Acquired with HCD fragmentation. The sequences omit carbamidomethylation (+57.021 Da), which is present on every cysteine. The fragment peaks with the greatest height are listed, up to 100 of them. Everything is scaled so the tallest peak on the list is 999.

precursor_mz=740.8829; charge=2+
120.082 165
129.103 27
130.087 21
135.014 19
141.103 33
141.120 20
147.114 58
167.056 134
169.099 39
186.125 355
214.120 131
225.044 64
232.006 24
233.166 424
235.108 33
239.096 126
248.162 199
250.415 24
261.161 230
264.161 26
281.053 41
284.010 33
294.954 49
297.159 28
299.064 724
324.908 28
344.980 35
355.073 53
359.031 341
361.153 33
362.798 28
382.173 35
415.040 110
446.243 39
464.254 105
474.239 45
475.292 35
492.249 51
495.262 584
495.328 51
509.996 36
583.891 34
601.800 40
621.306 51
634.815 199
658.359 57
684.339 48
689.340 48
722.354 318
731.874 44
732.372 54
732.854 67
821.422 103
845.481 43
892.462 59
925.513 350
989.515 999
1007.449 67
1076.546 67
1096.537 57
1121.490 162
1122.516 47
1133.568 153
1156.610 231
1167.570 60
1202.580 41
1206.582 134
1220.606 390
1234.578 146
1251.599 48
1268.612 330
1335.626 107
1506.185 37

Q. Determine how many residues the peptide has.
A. Length: 14 residues.

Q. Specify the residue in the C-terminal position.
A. Residue: arginine (R).

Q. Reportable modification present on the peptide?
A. Yes, the following: oxidation on M10.

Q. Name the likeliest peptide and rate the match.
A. LFSGSPAVTM(ox)TPTR 99%

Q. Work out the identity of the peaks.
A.
989.515  y9
495.262  y9^2
233.166  a2
1220.606  y12
925.513  y9-CH4SO
722.354  y6
1156.610  y12-CH4SO
261.161  b2
120.082  imm. F
1133.568  y11
464.254  a5
821.422  y7
1076.546  y10
892.462  y8
658.359  y6-CH4SO
732.372  prec-NH3^2
492.249  b5
621.306  y5
684.339  y13^2
474.239  b5-H2O
731.874  prec-H2O^2
1202.580  y12-H2O
601.800  y12-H2O^2
169.099  internal-PA
141.103  internal-PA-CO
235.108  internal-FS

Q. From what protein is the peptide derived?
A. Rho GTPase-activating protein 19 (ARHGAP19, Q14CB8), residues 466 to 479.

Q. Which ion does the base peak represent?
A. Peak m/z 989.515 -> y9: the last 9 residues (PAVTMTPTR), charge 1+.

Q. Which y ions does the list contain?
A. y5, y6, y7, y8, y9, y10, y11, y12 and y13.

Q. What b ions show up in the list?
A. b2 and b5.